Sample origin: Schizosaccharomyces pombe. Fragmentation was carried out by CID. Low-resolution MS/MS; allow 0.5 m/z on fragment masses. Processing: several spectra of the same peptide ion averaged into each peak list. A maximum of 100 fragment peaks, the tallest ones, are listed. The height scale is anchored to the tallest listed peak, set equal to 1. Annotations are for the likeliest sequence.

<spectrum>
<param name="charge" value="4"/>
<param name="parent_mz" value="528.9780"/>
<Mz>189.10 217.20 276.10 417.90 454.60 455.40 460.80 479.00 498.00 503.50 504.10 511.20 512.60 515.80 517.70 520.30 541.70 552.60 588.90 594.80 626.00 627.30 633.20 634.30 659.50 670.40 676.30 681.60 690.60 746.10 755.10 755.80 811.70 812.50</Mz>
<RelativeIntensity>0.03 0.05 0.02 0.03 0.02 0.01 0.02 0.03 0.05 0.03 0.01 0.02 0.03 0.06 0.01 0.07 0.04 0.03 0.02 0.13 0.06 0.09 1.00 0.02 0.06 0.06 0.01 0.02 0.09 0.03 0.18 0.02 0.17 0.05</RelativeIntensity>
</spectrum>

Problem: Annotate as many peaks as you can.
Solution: 633.20 is y14³⁺, 755.10 is y11²⁺, 811.70 is y12²⁺, 594.80 is y13³⁺, 627.30 is y14-H2O³⁺ or y14-NH3³⁺, 690.60 is y10²⁺, 626.00 is y9²⁺, 217.20 is b2, 552.60 is y8²⁺, 189.10 is a2

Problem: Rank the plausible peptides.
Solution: SEDC(cam)IEEFFHLYHC(cam)AR [0.99]

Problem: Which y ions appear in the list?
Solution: y8, y9, y10, y11, y12, y13 and y14.